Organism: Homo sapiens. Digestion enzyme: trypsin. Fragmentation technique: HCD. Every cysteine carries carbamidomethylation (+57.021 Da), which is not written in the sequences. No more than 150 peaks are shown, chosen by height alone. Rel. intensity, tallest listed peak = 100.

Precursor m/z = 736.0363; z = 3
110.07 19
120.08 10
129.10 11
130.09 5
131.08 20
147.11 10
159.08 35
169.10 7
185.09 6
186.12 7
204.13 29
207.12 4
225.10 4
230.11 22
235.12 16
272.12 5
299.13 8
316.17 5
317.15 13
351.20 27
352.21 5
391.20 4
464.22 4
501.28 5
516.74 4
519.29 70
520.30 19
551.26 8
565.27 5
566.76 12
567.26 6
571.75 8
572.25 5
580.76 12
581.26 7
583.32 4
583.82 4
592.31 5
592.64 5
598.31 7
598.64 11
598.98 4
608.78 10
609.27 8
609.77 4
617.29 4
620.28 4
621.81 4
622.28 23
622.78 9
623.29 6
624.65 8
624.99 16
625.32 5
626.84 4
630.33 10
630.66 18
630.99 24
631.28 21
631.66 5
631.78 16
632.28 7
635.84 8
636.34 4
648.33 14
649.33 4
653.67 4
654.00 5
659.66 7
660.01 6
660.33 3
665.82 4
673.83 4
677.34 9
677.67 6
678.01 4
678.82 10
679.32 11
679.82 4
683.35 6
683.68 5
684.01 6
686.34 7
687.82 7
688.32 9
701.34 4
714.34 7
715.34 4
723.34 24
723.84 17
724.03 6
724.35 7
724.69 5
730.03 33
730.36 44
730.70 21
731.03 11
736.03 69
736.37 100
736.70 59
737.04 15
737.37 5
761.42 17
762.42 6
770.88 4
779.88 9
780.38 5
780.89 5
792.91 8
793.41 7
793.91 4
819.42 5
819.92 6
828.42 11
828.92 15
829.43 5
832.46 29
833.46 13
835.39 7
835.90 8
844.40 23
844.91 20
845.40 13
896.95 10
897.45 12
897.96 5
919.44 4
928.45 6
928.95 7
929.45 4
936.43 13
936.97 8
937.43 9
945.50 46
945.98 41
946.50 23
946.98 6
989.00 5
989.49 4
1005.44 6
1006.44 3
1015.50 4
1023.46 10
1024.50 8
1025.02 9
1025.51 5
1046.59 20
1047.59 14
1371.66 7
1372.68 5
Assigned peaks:
* 147.11 = y1 +K
* 204.13 = y2 +G
* 351.20 = y3 +F
* 519.29 = y5 +PA
* 648.33 = y6 +E
* 761.42 = y7 +L
* 832.46 = y8 +A
* 1046.59 = y10 +TL
* 635.84 = y12²⁺ +SH
* 792.91 = y15²⁺ +GQE
* 828.42 = y16²⁺ +A
* 896.95 = y17²⁺ +H
* 989.00 = y19²⁺ +SP
* 659.66 = y19³⁺
* 683.35 = y20³⁺ +A
* 159.08 = b2 +SA
* 230.11 = b3 +A
* 317.15 = b4 +S
* 551.26 = b6 +PH
* 679.32 = b8 +AG
* 1023.46 = b11 +QES
* 580.76 = b12²⁺ +H
* 631.28 = b13²⁺ +T
* 687.82 = b14²⁺ +L
* 723.34 = b15²⁺ +A
* 779.88 = b16²⁺ +L
* 844.40 = b17²⁺ +E
* 928.45 = b19²⁺ +PA
* 129.10 = y1-H2O
* 130.09 = y1-NH3
* 186.12 = y2-H2O
* 630.33 = y6-H2O
* 583.32 = y11-H2O²⁺
* 626.84 = y12-H2O²⁺
* 819.42 = y16-H2O²⁺
* 936.97 = y18-NH3²⁺
* 1015.50 = y20-H2O²⁺
* 299.13 = b4-H2O
* 1005.44 = b11-H2O
* 571.75 = b12-H2O²⁺
* 622.28 = b13-H2O²⁺
* 678.82 = b14-H2O²⁺
* 714.34 = b15-H2O²⁺
* 770.88 = b16-H2O²⁺
* 835.39 = b17-H2O²⁺
* 919.44 = b19-H2O²⁺
* 131.08 = a2
* 730.03 = parent-H2O³⁺
* 736.03 = parent³⁺
* 169.10 = internal PA
* 185.09 = internal SP
* 207.12 = internal PH-CO
* 225.10 = internal SH
* 235.12 = internal PH
* 316.17 = internal PAF
* 620.28 = internal PHAGQE
* 110.07 = immonium H
* 120.08 = immonium F
* 352.21 = y3 M+1
* 520.30 = y5 M+1
* 572.25 = b12-H2O²⁺ M+1
* 581.26 = b12²⁺ M+1
* 583.82 = y11-H2O²⁺ M+1
* 622.78 = b13-H2O²⁺ M+1
* 631.78 = b13²⁺ M+1
* 632.28 = b13²⁺ M+2
* 636.34 = y12²⁺ M+1
* 649.33 = y6 M+1
* 683.68 = y20³⁺ M+1
* 684.01 = y20³⁺ M+2
* 688.32 = b14²⁺ M+1
* 723.84 = b15²⁺ M+1
* 724.35 = b15²⁺ M+2
* 730.36 = parent-H2O³⁺ M+1
* 730.70 = parent-H2O³⁺ M+2
* 731.03 = parent-H2O³⁺ M+3
* 736.37 = parent³⁺ M+1
* 736.70 = parent³⁺ M+2
* 737.04 = parent³⁺ M+3
* 762.42 = y7 M+1
* 780.38 = b16²⁺ M+1
* 780.89 = b16²⁺ M+2
* 819.92 = y16-H2O²⁺ M+1
* 828.92 = y16²⁺ M+1
* 829.43 = y16²⁺ M+2
* 833.46 = y8 M+1
* 844.91 = b17²⁺ M+1
* 845.40 = b17²⁺ M+2
* 897.45 = y17²⁺ M+1
* 897.96 = y17²⁺ M+2
* 928.95 = b19²⁺ M+1
* 929.45 = b19²⁺ M+2
* 989.49 = y19²⁺ M+1
* 1006.44 = b11-H2O M+1
* 1047.59 = y10 M+1
Call: SAASPHAGQESHTLALEPAFGK [99%]
Intensity explained: 74%; Protein: T-complex protein 10A homolog 1 (TCP10L, Q8TDR4); Position in protein: 107-128; Precursor neutral mass: 2205.087 Da; Residues the ladder does not order: S1-A2, Q9-E10, P18-A19